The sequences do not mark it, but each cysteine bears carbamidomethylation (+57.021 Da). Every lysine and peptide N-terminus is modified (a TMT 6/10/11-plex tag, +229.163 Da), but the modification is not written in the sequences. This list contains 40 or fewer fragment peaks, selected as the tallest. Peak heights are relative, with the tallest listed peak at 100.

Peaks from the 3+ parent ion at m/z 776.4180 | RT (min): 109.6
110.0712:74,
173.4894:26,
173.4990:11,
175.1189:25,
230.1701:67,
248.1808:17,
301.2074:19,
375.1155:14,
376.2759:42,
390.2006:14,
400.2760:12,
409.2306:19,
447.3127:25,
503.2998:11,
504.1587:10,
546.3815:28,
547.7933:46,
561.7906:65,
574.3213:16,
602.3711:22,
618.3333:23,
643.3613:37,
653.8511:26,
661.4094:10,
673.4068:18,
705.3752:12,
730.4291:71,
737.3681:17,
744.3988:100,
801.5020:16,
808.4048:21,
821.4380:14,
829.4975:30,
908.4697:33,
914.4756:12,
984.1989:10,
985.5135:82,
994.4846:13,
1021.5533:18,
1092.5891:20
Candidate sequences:
  AVAGDLGGDHLALSCDVAK - confident
Mods: only the fixed ones | Error: -1.5 ppm | Matched intensity: 52% | Backbone bonds with an ion: 13 of 18 | Protein match: 3-ketoacyl-[acyl-carrier-protein] reductase beta subunit (CBR4, A0A8D0NNA1) | Organism: Sus scrofa | Precursor neutral mass: 2326.232 Da
Matched peaks:
110.0712	immonium H
230.1701	whole tag
301.2074	b1
376.2759	y1
400.2760	b2
447.3127	y2
546.3815	y3
561.7906	b10++
618.3333	b11++
643.3613	b5
653.8511	b12++
661.4094	y4
821.4380	y5
908.4697	y6
985.5135	b9
1021.5533	y7
1092.5891	y8

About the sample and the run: Sample source (organism): Sus scrofa domesticus. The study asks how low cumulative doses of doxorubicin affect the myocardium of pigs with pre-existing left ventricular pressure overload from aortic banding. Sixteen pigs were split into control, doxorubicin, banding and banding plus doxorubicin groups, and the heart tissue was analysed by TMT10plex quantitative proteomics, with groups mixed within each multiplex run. Proteins were subjected to digestion with trypsin. MS2 spectra: HCD, acquired on Orbitrap Fusion.